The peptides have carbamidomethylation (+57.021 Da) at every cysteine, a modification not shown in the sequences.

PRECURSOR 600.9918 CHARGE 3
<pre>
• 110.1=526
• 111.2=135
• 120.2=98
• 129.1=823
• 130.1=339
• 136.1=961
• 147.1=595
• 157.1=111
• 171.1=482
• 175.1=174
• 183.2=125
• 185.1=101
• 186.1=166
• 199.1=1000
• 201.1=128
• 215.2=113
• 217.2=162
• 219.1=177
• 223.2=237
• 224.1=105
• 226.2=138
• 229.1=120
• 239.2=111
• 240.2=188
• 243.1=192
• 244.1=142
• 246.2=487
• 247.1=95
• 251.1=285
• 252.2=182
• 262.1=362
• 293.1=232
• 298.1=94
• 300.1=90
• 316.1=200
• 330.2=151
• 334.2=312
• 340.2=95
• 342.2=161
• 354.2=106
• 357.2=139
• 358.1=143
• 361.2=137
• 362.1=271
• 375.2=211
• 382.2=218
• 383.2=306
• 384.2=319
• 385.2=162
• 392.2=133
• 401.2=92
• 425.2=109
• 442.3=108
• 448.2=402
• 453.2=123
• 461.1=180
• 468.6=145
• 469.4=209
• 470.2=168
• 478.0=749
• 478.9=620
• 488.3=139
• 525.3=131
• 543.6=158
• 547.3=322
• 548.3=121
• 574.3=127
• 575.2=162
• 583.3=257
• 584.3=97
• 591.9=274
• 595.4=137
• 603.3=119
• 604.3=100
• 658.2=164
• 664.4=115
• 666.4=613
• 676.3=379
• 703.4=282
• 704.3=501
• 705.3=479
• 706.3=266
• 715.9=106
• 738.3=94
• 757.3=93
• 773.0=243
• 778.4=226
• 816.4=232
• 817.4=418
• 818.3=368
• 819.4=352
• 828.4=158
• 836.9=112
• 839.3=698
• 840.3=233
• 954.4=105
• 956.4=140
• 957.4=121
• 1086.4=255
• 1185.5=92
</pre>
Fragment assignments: {"120.2": "immonium F", "129.1": "y(1)-18 or b(2)^2+", "147.1": "y(1)", "186.1": "b(3)^2+", "229.1": "a(2) or y(2)-17", "239.2": "b(2)-18", "240.2": "b(2)-17", "246.2": "y(2)", "354.2": "b(3)-17", "357.2": "y(3)-18", "375.2": "y(3)", "401.2": "b(7)^2+", "453.2": "b(4)-17", "478.0": "y(13)^3+", "574.3": "y(10)^2+", "575.2": "y(5)", "664.4": "b(12)^2+", "666.4": "y(12)^2+", "715.9": "y(13)^2+", "773.0": "y(14)^2+", "778.4": "b(14)^2+", "836.9": "y(15)^2+"}
Shortlist:
1) KQNVPSFRPGDTVEVK [0.99]
PTMs: none; Theoretical neutral mass: 1799.9530 Da; Backbone bonds with an ion: 11 of 15; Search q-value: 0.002; Peptide ends: one end was not made by the enzyme; Residues whose order the peaks leave open: P5-S6, R8-D11

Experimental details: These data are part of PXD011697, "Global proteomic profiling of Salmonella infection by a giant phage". Taxonomy: Salmonella phage SPN3US. Sample conditions: material: cells; medium: M9CA medium with glucose. Peptides were generated by digestion with trypsin. The mass spectrometer used for acquisition was Orbitrap Fusion Lumos. MS2 resolution: low (0.5 m/z tolerance).